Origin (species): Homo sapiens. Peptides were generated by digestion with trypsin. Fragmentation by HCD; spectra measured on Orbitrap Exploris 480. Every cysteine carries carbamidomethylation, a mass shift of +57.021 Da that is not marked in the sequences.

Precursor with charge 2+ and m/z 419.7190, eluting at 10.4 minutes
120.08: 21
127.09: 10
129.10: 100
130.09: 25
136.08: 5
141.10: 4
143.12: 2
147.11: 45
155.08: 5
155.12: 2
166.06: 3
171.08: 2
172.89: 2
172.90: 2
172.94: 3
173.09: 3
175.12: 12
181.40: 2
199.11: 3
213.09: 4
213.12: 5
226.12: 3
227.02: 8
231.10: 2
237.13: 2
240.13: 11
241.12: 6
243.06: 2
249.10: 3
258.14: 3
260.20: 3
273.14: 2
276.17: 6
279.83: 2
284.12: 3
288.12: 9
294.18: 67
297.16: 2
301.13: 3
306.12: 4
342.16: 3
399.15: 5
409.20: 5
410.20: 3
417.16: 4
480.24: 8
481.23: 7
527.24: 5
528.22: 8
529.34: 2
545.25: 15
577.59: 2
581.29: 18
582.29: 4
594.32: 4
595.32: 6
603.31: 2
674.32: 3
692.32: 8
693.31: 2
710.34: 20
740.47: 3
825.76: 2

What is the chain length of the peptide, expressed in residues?
It has 7 residues.

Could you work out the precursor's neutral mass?
The neutral mass is 837.423 Da, from (m/z − 1.00728) × 2.

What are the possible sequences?
KETADFK
Match confidence: near certain, 99%

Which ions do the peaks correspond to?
{"120.08": "F immonium", "129.10": "y1-H2O", "130.09": "y1-NH3", "147.11": "y1", "155.08": "int(TA-H2O)", "173.09": "int(TA)", "213.09": "int(ET-H2O)", "231.10": "int(ET)", "240.13": "b2-H2O", "241.12": "b2-NH3", "258.14": "b2", "273.14": "b5^2", "276.17": "y2-H2O", "288.12": "int(TAD)", "294.18": "y2", "342.16": "b3-NH3", "409.20": "y3", "417.16": "int(ETAD)", "480.24": "y4", "527.24": "b5-H2O", "528.22": "b5-NH3", "545.25": "b5", "581.29": "y5", "674.32": "b6-H2O", "692.32": "b6", "693.31": "y6-NH3", "710.34": "y6"}

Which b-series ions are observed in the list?
b2, b5 and b6.

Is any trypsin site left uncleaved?
1 left uncut: after K1.